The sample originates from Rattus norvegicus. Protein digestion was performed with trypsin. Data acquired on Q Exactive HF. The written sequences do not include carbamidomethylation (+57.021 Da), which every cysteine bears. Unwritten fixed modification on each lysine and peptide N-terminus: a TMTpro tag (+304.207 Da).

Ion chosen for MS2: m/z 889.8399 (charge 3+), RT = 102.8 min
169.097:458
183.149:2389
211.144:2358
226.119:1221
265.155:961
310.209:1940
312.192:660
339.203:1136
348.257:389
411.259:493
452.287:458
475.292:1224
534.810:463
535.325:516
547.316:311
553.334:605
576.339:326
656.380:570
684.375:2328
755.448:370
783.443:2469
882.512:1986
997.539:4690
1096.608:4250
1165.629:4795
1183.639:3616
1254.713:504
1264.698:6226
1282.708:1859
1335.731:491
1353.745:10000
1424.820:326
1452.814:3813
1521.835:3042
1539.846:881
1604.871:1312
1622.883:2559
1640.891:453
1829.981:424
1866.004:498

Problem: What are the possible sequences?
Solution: QNHVVDVSVAVSTPAGLITPIVF
Match confidence: 99%
Other candidates: -

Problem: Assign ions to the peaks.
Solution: [(169.097, "int(PA)"), (183.149, "int(PI-CO)"), (211.144, "int(PI)"), (226.119, "int(PAG)"), (265.155, "y2"), (312.192, "int(ITP)"), (339.203, "int(PAGL)"), (411.259, "int(TPIV)"), (452.287, "int(PAGLI)"), (475.292, "y4"), (547.316, "b2"), (553.334, "int(PAGLIT)"), (576.339, "y5"), (656.380, "a3"), (684.375, "b3"), (755.448, "a4"), (783.443, "b4"), (882.512, "b5"), (997.539, "b6"), (1096.608, "b7"), (1165.629, "b8-H2O"), (1183.639, "b8"), (1254.713, "a9"), (1264.698, "b9-H2O"), (1282.708, "b9"), (1335.731, "b10-H2O"), (1353.745, "b10"), (1424.820, "a11"), (1452.814, "b11"), (1521.835, "b12-H2O"), (1539.846, "b12"), (1622.883, "b13-H2O"), (1640.891, "b13"), (1866.004, "b16")]

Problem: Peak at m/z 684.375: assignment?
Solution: That's b3 at m/z 684.375, in other words the first 3 residues (QNH), charge 1+.

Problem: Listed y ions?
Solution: y2, y4 and y5.

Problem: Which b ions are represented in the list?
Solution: b2, b3, b4, b5, b6, b7, b8, b9, b10, b11, b12, b13 and b16.

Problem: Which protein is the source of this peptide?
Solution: Dihydrolipoyllysine-residue acetyltransferase component of pyruvate dehydrogenase complex, mitochondrial (Dlat, P08461), residues 490 to 512.